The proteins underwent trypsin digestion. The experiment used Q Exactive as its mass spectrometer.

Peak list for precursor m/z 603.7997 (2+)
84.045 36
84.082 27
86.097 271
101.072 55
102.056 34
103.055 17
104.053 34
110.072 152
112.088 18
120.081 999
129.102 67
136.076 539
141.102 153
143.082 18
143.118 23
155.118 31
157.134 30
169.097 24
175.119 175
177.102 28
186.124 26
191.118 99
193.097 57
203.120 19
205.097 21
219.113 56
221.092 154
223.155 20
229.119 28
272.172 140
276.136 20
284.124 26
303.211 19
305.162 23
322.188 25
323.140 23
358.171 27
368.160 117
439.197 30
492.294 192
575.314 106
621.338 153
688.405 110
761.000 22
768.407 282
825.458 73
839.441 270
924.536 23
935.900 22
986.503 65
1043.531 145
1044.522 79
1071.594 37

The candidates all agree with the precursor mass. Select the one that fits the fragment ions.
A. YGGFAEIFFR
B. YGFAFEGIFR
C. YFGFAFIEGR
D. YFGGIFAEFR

B, namely YGFAFEGIFR. Matched b and y ions: 5 for A, 11 for B, 5 for C and 5 for D.

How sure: 0.99
Fragment assignments: imm(F) = 120.08, imm(Y) = 136.08, y6 = 768.41, imm(L/I) = 86.10, y7 = 839.44, y4 = 492.29, y1 = 175.12, b2 = 221.09, y5 = 621.34, y9 = 1043.53, b3 = 368.16, int. FA-CO = 191.12, y8 = 986.50, a2 = 193.10, int. FA = 219.11, imm(E-H2O) = 84.05, imm(E) = 102.06, b4 = 439.20, int. GF-CO = 177.10, y2 = 322.19, y2-NH3 = 305.16, int. GF = 205.10, int. GFA = 276.14, imm(R-NH3) = 112.09